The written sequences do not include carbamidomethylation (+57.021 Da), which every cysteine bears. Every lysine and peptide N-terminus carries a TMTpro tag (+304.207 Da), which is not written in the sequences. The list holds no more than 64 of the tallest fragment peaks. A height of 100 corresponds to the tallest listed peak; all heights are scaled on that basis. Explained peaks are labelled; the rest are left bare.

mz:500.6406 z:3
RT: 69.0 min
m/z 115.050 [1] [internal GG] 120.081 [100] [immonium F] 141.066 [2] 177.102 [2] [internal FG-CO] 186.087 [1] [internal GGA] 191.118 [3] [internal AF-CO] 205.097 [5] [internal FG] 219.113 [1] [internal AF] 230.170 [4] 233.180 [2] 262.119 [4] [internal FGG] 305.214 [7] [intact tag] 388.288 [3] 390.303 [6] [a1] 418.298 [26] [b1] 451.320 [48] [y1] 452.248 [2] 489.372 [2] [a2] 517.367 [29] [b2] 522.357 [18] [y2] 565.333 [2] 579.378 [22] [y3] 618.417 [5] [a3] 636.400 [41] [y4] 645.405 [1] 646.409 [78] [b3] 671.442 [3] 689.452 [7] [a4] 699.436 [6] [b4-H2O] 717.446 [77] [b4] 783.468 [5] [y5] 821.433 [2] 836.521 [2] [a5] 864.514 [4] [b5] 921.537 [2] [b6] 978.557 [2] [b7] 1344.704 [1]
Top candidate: LVEAFGGAK, confident
Modified residues: only the fixed ones
Elemental formula: C57[13C]14H116N12[15N]4O18
Calculated mass: 1498.9005 Da
Matched intensity: 96%
Cleavages seen: 8 of 8
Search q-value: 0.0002
Species: Rattus norvegicus
Measured neutral mass: 1498.900 Da

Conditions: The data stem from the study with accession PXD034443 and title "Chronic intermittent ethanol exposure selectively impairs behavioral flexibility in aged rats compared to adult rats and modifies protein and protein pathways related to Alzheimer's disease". Source organism: Rattus norvegicus. Sample details: material: hippocampus; time: young adult (8 weeks old at start); tmt mix: ethanol gavage and water gavage rats; fraction: 14. Enzymatic digestion was performed using trypsin. Note that the instrument was Q Exactive HF.